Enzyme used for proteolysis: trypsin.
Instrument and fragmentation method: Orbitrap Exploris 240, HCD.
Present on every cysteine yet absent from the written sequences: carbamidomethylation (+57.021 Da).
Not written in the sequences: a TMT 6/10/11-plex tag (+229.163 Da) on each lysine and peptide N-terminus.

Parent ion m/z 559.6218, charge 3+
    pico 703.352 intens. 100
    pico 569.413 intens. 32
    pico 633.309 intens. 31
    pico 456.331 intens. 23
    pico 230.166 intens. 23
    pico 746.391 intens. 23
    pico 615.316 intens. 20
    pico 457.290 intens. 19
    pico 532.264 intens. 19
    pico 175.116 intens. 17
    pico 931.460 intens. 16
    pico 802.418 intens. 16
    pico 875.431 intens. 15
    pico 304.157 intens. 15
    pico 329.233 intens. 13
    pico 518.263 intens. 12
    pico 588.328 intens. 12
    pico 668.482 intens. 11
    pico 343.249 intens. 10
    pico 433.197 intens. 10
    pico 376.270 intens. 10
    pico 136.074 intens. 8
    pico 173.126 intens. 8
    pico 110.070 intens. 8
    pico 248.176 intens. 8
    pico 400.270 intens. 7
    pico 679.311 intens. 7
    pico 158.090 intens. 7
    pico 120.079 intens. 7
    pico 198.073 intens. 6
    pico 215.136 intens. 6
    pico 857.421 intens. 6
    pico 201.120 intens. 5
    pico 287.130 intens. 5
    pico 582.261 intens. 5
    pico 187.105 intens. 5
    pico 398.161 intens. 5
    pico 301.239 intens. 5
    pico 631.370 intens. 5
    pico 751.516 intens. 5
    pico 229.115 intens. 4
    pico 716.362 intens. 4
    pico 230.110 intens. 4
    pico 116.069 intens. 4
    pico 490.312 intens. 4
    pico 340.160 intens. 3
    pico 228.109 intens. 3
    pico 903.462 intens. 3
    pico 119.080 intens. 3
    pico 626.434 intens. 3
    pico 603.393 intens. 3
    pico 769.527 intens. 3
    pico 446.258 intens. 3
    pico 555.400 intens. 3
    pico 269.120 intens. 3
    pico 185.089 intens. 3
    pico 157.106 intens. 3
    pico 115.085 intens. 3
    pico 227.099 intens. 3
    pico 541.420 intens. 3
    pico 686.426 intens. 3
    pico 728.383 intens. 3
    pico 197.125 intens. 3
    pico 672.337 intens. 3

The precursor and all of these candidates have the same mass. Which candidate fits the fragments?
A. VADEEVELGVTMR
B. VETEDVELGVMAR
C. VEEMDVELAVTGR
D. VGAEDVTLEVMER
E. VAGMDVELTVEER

Choice E (VAGMDVELTVEER).

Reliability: 99%
Peak annotations:
157.106,y1-H2O
158.090,y1-NH3
173.126,int TV-CO
175.116,y1
197.125,int LT-H2O
201.120,int TV
215.136,int LT
229.115,int VE
230.166,intact tag
287.130,y2-NH3
301.239,a1
304.157,y2
329.233,b1
400.270,b2
433.197,y3
457.290,b3
532.264,y4
588.328,b4
633.309,y5
703.352,b5
728.383,y6-H2O
746.391,y6
802.418,b6
857.421,y7-H2O
875.431,y7
903.462,a7
931.460,b7